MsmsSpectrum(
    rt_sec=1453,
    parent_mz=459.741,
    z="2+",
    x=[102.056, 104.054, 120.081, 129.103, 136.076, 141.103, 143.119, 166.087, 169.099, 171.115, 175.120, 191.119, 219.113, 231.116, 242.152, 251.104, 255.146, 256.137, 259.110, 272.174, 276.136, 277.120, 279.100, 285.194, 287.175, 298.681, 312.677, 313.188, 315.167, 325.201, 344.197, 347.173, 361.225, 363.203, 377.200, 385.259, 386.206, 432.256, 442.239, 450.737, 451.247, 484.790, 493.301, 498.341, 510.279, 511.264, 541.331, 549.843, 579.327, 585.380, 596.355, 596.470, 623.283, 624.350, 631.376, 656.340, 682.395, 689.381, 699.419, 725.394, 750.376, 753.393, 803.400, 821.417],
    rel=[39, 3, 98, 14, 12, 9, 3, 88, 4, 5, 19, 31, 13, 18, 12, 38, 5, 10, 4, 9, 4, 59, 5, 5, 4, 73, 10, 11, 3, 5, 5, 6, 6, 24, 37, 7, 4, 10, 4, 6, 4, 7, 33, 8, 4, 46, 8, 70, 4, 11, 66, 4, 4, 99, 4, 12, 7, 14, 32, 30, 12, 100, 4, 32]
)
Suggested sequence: PAREGIEF (98%)
Modified residues: none
Chemical formula: C41H63N11O13
Theoretical neutral mass: 917.4607 Da
Explained intensity: 58%
Backbone bonds with an ion: 6 of 7
Organism: Acididesulfobacillus acetoxydans
Specificity: one end was not made by the enzyme
Ion assignments: 102.056 is immonium E, 120.081 is immonium F, 141.103 is a2, 143.119 is int(GI-CO), 166.087 is y1, 169.099 is b2, 171.115 is int(GI), 219.113 is b4-NH3²⁺, 256.137 is b5²⁺, 277.120 is y2-H2O, 312.677 is b6²⁺, 325.201 is b3, 377.200 is b7²⁺, 450.737 is p-H2O²⁺, 511.264 is b5, 596.355 is a6, 624.350 is b6, 725.394 is a7, 750.376 is y6, 753.393 is b7, 803.400 is y7-H2O, 821.417 is y7

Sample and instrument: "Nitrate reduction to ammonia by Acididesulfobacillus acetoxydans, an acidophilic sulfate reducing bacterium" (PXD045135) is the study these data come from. Organism of origin: Acididesulfobacillus acetoxydans. Sample details: strain: DSM 29876; material: cells; medium: anoxic basal medium with glycerol and yeast extract; time: mid-exponential phase; treatment: nitrate as electron acceptor (20 mM nitrate). For digestion, trypsin was used. Data were collected with HCD fragmentation on Orbitrap Exploris 480.